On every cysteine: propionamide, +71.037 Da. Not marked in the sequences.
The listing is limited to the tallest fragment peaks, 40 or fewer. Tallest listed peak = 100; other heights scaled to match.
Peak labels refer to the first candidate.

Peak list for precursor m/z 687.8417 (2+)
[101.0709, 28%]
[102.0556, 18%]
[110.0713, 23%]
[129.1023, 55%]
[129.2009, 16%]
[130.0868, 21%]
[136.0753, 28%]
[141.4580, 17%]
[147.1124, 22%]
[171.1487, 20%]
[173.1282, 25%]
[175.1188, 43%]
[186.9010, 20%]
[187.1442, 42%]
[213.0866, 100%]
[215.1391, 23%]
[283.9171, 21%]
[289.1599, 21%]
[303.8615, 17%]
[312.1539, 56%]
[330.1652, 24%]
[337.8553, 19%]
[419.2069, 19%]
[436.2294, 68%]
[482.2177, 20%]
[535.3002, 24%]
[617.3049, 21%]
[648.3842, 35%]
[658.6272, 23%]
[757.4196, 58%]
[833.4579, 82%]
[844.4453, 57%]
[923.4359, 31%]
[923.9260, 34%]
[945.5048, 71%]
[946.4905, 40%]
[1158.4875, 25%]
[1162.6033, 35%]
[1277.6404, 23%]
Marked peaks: y1 175.12, y2 289.16, y3 436.23, y4 535.30, y5 648.38, y7 833.46, y10 1162.60, y11 1277.64, b2 213.09, y3-NH3 419.21, Q immonium 101.07
First choice: PDSNQGQLVFNR (very strong)
Modifications: none | Molecular formula: C58H91N19O20 | Theoretical neutral mass: 1373.6688 Da | Precursor mass error: +0.1 ppm | Explained intensity: 36% | From protein: Glutamine--tRNA ligase (QARS1, Q3MHH4) | Order not shown by the fragments: S3-Q5, G6-Q7

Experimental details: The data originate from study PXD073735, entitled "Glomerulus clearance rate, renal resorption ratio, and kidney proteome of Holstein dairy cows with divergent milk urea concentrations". Material from Bos taurus was analysed. Conditions of this sample: strain: German Holstein; material: kidney cortex and medulla; medium: total mixed ration, 15% crude protein. The digestion used trypsin. Acquisition instrument: Q Exactive HF.